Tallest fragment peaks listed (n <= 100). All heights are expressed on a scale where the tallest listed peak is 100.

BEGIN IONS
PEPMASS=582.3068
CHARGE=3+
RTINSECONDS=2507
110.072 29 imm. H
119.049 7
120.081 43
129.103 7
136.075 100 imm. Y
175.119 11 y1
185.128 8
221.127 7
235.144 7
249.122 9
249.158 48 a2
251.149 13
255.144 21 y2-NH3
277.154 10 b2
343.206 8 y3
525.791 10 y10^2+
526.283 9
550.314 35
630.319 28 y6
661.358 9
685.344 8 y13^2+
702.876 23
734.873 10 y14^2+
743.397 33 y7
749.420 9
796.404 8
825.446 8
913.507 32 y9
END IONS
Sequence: IYVM[Oxidation]ATHGILSAEAPR
Conf.: 0.99
Other possibilities: none found
Modified residues: oxidation on M4 | Formula: C77H125N21O23S | Calculated monoisotopic mass: 1743.8978 Da | Mass error: +0.4 ppm | Share of listed intensity explained: 63% | Bond coverage: 8 of 15 | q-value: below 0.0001 | From protein: Phosphoribosyl pyrophosphate synthase-associated protein 1 (PRPSAP1, Q14558) | Protein positions: 280-295 | Protein's organism: Homo sapiens | Measured neutral mass: 1743.899 Da

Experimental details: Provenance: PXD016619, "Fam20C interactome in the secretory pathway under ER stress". Organism(s): Homo sapiens. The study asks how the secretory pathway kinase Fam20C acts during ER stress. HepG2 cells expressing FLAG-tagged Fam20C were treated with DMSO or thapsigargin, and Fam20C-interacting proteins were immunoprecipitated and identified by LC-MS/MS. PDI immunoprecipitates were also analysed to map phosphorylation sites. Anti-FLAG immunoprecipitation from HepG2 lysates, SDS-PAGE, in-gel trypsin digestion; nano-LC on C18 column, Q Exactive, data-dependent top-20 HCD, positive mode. Sample conditions: strain: HepG2; material: cells; genotype: FLAG-tagged Fam20C overexpression; extract: anti-FLAG immunoprecipitation, in-gel digest. Protein digestion was performed with trypsin. For these measurements the instrument was Q Exactive and fragmentation was done by HCD.